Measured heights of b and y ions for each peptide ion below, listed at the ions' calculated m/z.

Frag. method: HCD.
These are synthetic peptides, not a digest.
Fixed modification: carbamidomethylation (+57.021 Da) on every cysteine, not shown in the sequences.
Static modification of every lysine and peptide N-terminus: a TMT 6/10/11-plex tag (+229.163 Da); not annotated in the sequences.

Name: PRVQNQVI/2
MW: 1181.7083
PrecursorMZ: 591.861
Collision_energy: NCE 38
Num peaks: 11
132.1019 4 y1
231.1703 5 y2
355.7292 4 b4^2+
412.7506 19 b5^2+
476.7799 100 b6^2+
526.3141 27 b7^2+
582.3925 2 b3
710.4510 4 b4
824.4940 8 b5
952.5526 10 b6
1051.6210 1 b7

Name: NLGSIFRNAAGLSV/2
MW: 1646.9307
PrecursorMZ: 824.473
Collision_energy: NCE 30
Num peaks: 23
205.1183 15 y2
344.2131 29 b1
446.2609 2 y5
457.2972 23 b2
509.3058 9 b7^2+
514.3187 8 b3
566.3273 10 b8^2+
601.3507 8 b4
601.8458 13 b9^2+
637.3644 20 b10^2+
665.8751 36 b11^2+
714.4348 18 b5
722.4171 100 b12^2+
765.9331 72 b13^2+
787.4421 5 y8
861.5032 8 b6
934.5105 8 y9
1047.5946 3 y10
1134.6266 5 y11
1191.6481 22 y12
1202.6843 3 b9
1273.7214 4 b10
1304.7321 15 y13

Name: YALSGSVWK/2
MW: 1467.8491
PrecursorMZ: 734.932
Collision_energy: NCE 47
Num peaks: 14
376.2757 47 y1
393.2336 100 b1
464.2707 74 b2
562.3550 26 y2
577.3547 22 b3
661.4235 4 y3
664.3867 11 b4
721.4082 12 b5
748.4555 2 y4
805.4769 3 y5
808.4402 16 b6
892.5090 3 y6
907.5087 2 b7
1005.5930 1 y7

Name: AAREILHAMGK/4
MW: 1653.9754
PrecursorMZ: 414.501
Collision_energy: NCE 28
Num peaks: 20
264.6764 2 b3^2+
282.6725 7 y3^2+
301.2073 12 b1
318.1910 2 y4^2+
329.1977 1 b4^2+
340.8766 71 b7^3+
364.5556 31 b8^3+
376.2757 9 y1
385.7397 5 b5^2+
386.7205 1 y5^2+
408.2358 5 b9^3+
427.2429 3 b10^3+
433.2972 92 y2
442.2818 64 b6^2+
510.8112 100 b7^2+
546.3298 34 b8^2+
564.3377 42 y3
635.3748 10 y4
640.3608 1 b10^2+
883.5563 2 b6

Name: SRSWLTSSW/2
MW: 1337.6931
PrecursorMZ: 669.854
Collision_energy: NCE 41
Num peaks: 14
205.0972 100 y1
292.1292 68 y2
317.2022 12 b1
373.7110 30 b4^2+
430.2530 22 b5^2+
473.3033 16 b2
480.7769 22 b6^2+
524.2928 13 b7^2+
560.3354 17 b3
567.8089 17 b8^2+
746.4147 36 b4
859.4988 16 b5
960.5464 17 b6
1134.6105 9 b8

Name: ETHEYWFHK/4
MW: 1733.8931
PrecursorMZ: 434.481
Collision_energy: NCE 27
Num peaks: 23
257.1710 53 y2^2+
299.1633 40 b3^2+
330.7052 18 y3^2+
359.2128 30 b1
363.6846 44 b4^2+
376.2757 100 y1
423.7448 25 y4^2+
425.8873 20 y7^3+
445.2163 56 b5^2+
453.8822 15 b8^3+
459.5698 31 y8^3+
460.2605 26 b2
505.2765 34 y5^2+
513.3347 54 y2
538.2560 32 b6^2+
569.7978 51 y6^2+
597.3194 10 b3
611.7902 24 b7^2+
638.3273 1 y7^2+
660.4031 10 y3
726.3620 5 b4
846.4824 2 y4
889.4253 6 b5